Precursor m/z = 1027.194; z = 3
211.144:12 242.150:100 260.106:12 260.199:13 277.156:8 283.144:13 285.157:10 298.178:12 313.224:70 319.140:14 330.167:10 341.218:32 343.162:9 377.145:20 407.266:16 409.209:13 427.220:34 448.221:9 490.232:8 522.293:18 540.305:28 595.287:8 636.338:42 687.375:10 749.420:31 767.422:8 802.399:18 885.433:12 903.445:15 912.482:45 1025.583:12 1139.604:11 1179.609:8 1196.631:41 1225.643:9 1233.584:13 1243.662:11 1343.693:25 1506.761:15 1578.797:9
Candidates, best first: {"ALGVPISEIFDTMQAYFGNLYINDFLK": "99%"}
Monoisotopic mass: 3078.5412 Da; Intensity explained: 87%; Protein: Multidrug efflux system protein (NITMOv2_0025, A0A0K2G6J6); Location: 734-760; Organism: Nitrospira moscoviensis; Measured neutral mass: 3078.560 Da
Peak identities: 260.199 is y2; 407.266 is y3; 522.293 is y4; 636.338 is y5; 749.420 is y6; 912.482 is y7; 1025.583 is y8; 1139.604 is y9; 1196.631 is y10; 1343.693 is y11; 1506.761 is y12; 242.150 is b3; 341.218 is b4; 767.422 is b8; 1243.662 is b12; 1179.609 is y10-17; 1225.643 is b12-18; 313.224 is a4; 211.144 is int(PI); 260.106 is int(MQ); 277.156 is int(LY); 285.157 is int(GNL); 298.178 is int(PIS); 319.140 is int(FGN); 330.167 is int(ISE); 343.162 is int(IND); 377.145 is int(NDF); 427.220 is int(PISE); 448.221 is int(GNLY); 490.232 is int(INDF); 540.305 is int(PISEI); 687.375 is int(PISEIF)

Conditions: In terms of species, the sample is from Nitrospira moscoviensis. The sample: strain: M-1; genome: NZ_CP011801.1; material: cells; medium: NOB mineral salts medium with nitrite; setting: membrane bioreactor, steady state; extract: membrane protein fraction (DDM solubilised). Digestion: trypsin. What were the spectra measured on? Q Exactive.